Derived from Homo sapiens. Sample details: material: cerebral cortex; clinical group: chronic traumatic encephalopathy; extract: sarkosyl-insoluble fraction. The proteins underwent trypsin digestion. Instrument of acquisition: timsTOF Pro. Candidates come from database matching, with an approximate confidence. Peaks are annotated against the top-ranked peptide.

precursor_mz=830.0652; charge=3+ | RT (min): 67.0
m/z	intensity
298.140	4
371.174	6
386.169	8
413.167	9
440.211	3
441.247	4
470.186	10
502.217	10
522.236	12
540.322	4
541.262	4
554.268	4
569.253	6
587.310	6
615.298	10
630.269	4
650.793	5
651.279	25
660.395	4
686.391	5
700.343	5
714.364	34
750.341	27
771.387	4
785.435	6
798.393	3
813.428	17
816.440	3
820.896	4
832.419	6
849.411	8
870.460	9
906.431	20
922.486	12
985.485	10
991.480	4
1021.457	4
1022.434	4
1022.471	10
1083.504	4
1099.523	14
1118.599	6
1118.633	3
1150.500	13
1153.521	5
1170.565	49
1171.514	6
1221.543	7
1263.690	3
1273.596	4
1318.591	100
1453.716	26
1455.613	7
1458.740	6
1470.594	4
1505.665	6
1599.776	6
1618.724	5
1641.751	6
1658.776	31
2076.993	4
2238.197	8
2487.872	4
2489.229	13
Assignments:
ion	m/z
y4	522.236
y5	651.279
y6	750.341
y7	849.411
y8	906.431
y9	1021.457
y10	1150.500
y11	1221.543
y12	1318.591
y15	1618.724
b3	371.174
b4	502.217
b5	615.298
b6	714.364
b7	813.428
b8	870.460
b9	985.485
b10	1099.523
b11	1170.565
y12-H2O^2+	650.793
b11-NH3	1153.521
a7	785.435
int(PAE)	298.140
int(VGDN)	386.169
int(PAED)	413.167
int(PAEDG)	470.186
int(PVMLV)	540.322
int(PAEDGV)	569.253
What it could be: {"C(+71.04)PVMLVVGDNAPAEDGVVEC(+71.04)NSK": 0.99}
Elemental formula: C103H170N28O37S3; Theoretical neutral mass: 2487.1444 Da; Precursor error: +11.8 ppm; Matched intensity: 65%; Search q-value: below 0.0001; Protein match: Protein NDRG4 (NDRG4, Q9ULP0); Species: Homo sapiens; Observed mass: 2487.174 Da; Order not fixed by the main ion series: C1-V3, C20-K23